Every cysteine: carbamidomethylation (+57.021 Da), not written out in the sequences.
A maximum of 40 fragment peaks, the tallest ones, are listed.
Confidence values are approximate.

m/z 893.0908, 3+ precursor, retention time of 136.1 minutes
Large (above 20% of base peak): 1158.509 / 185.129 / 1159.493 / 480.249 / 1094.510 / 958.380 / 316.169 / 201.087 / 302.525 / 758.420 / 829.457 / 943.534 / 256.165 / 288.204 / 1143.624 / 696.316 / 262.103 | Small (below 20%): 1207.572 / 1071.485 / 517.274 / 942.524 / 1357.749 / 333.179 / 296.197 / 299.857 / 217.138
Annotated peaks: y3 +GEK (333.179) | y4 +F (480.249) | y6 +SE (696.316) | y8 +DM(ox) (958.380) | y9 +L (1071.485) | y10 +S (1158.509) | b2 +AL (185.129) | b3 +A (256.165) | y10-CH4SO (1094.510) | internal AE (201.087)
Candidates:
#1 ALAEFLFDDEAALISLDM(ox)SEFGEK (confidence 90%)
Modified residues: oxidation on M18
Precursor mass error: -0.4 ppm
Share of listed intensity explained: 54%
Cleavages seen: 8 of 23

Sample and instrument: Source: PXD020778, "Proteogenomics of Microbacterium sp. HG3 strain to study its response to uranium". organism=Microbacterium sp. Recorded for this sample: strain: HG3. Proteins were digested with trypsin. Spectrometer: Q Exactive HF.